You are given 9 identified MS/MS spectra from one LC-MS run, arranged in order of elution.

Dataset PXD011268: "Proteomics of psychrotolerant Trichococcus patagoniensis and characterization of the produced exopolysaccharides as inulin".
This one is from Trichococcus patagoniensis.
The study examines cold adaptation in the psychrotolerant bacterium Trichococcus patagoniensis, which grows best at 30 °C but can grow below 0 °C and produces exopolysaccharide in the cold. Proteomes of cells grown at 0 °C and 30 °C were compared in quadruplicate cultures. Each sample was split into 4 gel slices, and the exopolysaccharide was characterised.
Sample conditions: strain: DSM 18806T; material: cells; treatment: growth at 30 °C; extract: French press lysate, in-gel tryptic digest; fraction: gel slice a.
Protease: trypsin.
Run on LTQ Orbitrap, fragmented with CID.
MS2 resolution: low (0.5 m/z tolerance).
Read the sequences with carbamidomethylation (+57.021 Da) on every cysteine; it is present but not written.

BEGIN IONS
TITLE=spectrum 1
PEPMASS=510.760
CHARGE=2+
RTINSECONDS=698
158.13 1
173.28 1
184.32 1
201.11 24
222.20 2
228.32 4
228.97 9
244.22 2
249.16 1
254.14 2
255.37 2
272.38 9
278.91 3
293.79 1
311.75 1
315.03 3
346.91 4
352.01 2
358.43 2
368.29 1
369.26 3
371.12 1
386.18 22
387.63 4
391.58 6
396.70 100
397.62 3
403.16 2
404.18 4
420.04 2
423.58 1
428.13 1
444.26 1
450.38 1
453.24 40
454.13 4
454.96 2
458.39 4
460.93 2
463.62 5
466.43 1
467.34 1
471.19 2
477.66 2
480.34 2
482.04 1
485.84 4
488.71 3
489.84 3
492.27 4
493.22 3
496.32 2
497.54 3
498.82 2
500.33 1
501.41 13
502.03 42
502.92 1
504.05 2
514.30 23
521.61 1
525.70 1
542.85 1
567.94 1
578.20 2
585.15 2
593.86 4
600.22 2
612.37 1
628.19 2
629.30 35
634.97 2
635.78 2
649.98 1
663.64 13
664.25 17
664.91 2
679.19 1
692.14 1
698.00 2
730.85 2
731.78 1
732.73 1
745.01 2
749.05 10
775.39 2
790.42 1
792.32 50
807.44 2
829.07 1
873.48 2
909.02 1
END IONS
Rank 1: DIYDKNPR
Est. probability: 99%
Modifications: none
Order not shown by the fragments: P7-R8
Marked peaks:
201.11	a2
228.97	b2
254.14	y2-H2O
272.38	y2
369.26	y3-NH3
386.18	y3
396.70	y6++
453.24	y7++
496.32	y4-H2O
502.03	precursor-H2O++
514.30	y4
629.30	y5
749.05	b6
792.32	y6

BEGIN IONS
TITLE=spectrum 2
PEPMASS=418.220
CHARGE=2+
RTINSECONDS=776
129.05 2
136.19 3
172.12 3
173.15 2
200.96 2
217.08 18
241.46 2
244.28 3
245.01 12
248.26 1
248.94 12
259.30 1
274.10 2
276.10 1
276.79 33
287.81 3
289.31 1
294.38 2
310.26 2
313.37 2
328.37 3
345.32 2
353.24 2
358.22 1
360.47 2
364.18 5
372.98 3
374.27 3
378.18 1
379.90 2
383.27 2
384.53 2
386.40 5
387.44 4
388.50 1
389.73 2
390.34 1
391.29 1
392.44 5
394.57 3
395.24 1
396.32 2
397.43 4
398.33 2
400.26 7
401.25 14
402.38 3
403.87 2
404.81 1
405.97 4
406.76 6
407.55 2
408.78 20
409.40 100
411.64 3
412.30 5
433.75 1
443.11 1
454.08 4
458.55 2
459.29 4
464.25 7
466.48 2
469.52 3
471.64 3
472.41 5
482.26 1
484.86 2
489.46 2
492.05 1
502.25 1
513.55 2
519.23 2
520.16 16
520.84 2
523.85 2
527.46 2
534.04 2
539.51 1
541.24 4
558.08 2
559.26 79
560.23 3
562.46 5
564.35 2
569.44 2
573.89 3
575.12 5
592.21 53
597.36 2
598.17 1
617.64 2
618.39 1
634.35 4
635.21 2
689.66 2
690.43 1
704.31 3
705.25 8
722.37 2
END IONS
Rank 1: LYSAPER
Est. probability: 85%
Modifications: none
Order not shown by the fragments: P5-R7
Marked peaks:
364.18	b3
401.25	y3
402.38	y3 13C
409.40	precursor-H2O++
541.24	y5-H2O
559.26	y5
560.23	y5 13C
704.31	y6-H2O
705.25	y6-NH3
722.37	y6

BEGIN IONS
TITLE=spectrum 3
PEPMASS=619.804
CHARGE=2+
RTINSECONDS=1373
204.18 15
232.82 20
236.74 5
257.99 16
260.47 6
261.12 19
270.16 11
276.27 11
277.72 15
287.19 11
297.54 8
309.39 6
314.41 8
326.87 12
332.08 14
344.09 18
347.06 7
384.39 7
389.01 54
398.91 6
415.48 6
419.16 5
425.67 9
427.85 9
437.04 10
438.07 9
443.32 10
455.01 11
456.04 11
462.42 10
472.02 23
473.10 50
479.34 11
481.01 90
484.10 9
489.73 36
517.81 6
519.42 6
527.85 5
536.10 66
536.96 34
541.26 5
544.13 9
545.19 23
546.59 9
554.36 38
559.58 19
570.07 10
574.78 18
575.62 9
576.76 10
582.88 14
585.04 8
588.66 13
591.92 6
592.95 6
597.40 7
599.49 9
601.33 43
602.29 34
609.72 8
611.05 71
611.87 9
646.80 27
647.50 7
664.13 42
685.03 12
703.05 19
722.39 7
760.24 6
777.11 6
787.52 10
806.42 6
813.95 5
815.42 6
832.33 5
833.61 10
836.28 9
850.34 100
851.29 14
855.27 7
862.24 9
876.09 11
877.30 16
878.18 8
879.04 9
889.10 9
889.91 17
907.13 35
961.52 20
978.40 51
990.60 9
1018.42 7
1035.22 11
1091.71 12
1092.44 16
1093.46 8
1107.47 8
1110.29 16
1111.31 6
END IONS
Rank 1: MEQWQGFKGK
Est. probability: 99%
Modifications: none
Order not shown by the fragments: none
Marked peaks:
232.82	a2
332.08	y3
389.01	b3
425.67	y7++
489.73	y8++
536.10	y5
554.36	y9++
664.13	y6
685.03	b5-H2O
703.05	b5
760.24	b6
832.33	y7-H2O
850.34	y7
851.29	y7 13C
889.10	b7-H2O
907.13	b7
978.40	y8
1035.22	b8
1092.44	b9
1093.46	b9 13C
1107.47	y9

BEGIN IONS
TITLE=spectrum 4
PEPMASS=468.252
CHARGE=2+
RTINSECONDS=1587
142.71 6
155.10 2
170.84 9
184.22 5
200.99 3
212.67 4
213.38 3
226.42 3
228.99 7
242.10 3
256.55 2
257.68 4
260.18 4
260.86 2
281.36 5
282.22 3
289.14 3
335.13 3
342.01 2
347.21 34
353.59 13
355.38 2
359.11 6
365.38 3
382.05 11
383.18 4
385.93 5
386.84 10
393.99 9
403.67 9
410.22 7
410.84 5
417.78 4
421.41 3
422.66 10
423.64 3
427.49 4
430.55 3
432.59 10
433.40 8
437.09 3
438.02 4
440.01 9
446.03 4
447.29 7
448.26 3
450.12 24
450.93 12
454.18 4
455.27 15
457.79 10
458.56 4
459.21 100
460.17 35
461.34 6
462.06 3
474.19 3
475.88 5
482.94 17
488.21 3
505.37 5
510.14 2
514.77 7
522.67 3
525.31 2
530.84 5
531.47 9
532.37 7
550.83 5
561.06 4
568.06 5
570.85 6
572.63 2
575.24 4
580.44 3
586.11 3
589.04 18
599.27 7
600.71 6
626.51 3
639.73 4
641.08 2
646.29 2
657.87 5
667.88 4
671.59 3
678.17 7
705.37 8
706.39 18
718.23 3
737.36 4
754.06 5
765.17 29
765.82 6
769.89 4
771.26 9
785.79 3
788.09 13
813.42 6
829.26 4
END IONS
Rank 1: AVSFAIGDR
Est. probability: 99%
Modifications: none
Order not shown by the fragments: F4-A5, D8-R9
Marked peaks:
170.84	b2
347.21	y3
432.59	y8++
459.21	precursor-H2O++
460.17	y4
461.34	y4 13C
589.04	b6
646.29	b7
678.17	y6
765.17	y7

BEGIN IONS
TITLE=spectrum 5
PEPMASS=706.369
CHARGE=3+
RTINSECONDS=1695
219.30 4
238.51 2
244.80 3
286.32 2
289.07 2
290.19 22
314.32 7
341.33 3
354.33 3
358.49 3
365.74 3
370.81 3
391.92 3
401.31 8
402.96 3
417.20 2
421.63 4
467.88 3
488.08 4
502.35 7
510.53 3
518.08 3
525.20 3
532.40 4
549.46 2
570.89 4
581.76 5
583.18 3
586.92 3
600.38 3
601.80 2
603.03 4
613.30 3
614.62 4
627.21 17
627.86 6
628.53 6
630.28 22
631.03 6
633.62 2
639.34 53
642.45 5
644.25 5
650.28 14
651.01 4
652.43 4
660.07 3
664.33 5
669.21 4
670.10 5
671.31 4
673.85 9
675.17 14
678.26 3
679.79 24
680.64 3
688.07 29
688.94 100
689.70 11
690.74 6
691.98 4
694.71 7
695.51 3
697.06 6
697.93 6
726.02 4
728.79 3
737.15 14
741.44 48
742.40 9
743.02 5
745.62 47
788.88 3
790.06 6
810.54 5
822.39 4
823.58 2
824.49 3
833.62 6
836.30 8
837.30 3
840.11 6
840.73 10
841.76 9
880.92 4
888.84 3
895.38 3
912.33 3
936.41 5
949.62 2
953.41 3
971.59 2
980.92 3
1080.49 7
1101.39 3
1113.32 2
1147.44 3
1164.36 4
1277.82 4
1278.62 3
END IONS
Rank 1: DVLGNHANQAGSLVNPNQLR
Est. probability: 90%
Modifications: none
Order not shown by the fragments: D1-S12, P16-R20
Marked peaks:
627.21	y5
630.28	b13-H2O++
639.34	b13++
679.79	b14-H2O++
688.94	b14++
741.44	y6 or y14++
745.62	b15++
1164.36	b12

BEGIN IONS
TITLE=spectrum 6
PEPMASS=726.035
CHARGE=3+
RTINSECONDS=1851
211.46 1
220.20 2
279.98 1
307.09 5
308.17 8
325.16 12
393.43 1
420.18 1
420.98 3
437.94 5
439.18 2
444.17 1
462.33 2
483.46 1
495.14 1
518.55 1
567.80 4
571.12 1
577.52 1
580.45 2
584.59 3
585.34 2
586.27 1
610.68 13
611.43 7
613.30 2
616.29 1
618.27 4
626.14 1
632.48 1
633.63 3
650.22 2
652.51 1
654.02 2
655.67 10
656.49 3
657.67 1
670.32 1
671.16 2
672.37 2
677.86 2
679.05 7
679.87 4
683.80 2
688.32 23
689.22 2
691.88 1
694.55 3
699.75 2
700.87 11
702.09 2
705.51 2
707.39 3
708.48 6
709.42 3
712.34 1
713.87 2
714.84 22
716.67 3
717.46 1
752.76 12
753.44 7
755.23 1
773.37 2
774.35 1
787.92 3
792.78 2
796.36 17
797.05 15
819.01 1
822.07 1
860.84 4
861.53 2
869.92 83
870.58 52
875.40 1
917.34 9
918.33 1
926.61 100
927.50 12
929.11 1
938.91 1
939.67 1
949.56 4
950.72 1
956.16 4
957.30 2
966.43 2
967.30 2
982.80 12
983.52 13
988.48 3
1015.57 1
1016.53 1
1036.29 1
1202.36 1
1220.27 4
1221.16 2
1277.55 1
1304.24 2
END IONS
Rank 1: NPIIFSFHPSAEKCSAATAK
Est. probability: 99%
Modifications: only the fixed ones
Order not shown by the fragments: F7-H8, P9-K13, C14-K20
Marked peaks:
307.09	b3-H2O
308.17	b3-NH3
325.16	b3
585.34	b5
610.68	y12++
655.67	y18+++
672.37	b6
688.32	y19+++
708.48	y7
709.42	y7 13C
752.76	y14++
796.36	y15++
869.92	y16++
917.34	y17-H2O++
926.61	y17++
982.80	y18++

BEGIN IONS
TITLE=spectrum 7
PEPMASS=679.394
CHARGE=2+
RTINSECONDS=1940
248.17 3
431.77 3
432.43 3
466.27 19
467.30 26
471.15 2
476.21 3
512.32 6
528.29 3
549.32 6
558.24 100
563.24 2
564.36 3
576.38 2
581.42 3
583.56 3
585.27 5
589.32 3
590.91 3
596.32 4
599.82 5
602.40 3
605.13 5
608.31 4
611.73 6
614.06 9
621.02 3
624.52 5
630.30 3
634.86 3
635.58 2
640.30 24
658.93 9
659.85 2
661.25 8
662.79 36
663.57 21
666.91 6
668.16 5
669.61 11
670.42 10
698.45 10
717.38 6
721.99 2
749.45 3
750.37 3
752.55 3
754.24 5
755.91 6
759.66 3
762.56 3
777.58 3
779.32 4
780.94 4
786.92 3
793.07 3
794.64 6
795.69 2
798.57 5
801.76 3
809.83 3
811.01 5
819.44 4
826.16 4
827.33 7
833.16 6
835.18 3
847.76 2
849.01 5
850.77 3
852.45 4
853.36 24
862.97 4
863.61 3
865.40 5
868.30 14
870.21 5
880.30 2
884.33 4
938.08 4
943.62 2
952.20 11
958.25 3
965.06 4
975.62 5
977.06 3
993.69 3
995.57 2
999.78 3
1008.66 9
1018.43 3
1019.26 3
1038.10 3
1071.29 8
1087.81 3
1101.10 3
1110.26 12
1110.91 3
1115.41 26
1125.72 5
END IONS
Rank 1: LEPGKMLLIDTK
Est. probability: 95%
Modifications: none
Order not shown by the fragments: L1-E2, G4-K5, M6-D10, T11-K12
Marked peaks:
558.24	y10++
833.16	y7
1018.43	y9
1110.26	b10
1115.41	y10

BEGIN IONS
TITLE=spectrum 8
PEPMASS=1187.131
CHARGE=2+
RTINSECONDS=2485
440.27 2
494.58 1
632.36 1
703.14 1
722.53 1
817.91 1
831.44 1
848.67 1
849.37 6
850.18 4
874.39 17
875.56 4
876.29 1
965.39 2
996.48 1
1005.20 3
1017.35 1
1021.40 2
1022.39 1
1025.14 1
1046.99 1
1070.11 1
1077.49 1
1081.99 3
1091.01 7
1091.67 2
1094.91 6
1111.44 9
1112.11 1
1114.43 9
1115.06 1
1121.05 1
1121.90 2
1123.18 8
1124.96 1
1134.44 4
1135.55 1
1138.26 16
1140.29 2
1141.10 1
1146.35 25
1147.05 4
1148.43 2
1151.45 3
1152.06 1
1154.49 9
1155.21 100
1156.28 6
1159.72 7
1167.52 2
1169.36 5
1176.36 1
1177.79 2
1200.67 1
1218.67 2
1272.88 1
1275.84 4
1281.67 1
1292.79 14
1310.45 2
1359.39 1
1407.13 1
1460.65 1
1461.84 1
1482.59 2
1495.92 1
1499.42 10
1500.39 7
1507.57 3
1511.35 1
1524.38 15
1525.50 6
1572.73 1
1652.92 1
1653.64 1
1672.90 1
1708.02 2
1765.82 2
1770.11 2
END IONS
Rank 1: RVALYGVDFLM(+15.99)QDKLNEFAK
Est. probability: 90%
Modifications: oxidation on M11
Order not shown by the fragments: R1-L4, Y5-D8, F9-L10, M11-D13, K14-A19
Marked peaks:
440.27	b4
849.37	y7
874.39	b8
875.56	b8 13C
1114.43	b19++
1134.44	b10
1135.55	b10 13C
1499.42	y12
1500.39	y12 13C
1507.57	b13-NH3
1524.38	b13
1525.50	b13 13C

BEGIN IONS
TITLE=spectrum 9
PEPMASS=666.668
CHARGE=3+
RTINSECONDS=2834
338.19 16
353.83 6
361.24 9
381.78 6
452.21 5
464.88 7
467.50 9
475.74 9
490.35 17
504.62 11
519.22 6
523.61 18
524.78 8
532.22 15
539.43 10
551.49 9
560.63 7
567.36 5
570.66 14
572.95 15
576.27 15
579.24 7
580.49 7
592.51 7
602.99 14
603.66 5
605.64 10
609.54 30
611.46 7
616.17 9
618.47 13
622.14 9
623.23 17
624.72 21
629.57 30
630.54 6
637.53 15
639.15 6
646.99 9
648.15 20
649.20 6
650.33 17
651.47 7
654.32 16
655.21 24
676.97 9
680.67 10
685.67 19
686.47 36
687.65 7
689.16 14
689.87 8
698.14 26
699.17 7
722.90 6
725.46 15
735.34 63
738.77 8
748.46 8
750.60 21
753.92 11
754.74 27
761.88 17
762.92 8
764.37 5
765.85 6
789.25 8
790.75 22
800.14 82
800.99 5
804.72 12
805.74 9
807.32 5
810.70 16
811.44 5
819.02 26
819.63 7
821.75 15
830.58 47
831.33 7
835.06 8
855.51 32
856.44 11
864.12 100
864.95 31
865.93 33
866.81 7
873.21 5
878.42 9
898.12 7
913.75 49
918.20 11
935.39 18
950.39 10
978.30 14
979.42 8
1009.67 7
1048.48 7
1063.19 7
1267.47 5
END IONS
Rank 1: KLNFM(+15.99)GNEIGQFLEWR
Est. probability: 99%
Modifications: oxidation on M5
Order not shown by the fragments: K1-F4, G6-E8, F12-L13, W15-R16
Marked peaks:
338.19	b3-H2O
361.24	y2
475.74	b8++
490.35	y3
532.22	b9++
624.72	b11++
650.33	b5
651.47	b5 13C
748.46	y12++
750.60	y5
819.63	b14++
878.42	y6
935.39	y7 or y15++
950.39	b8
1048.48	y8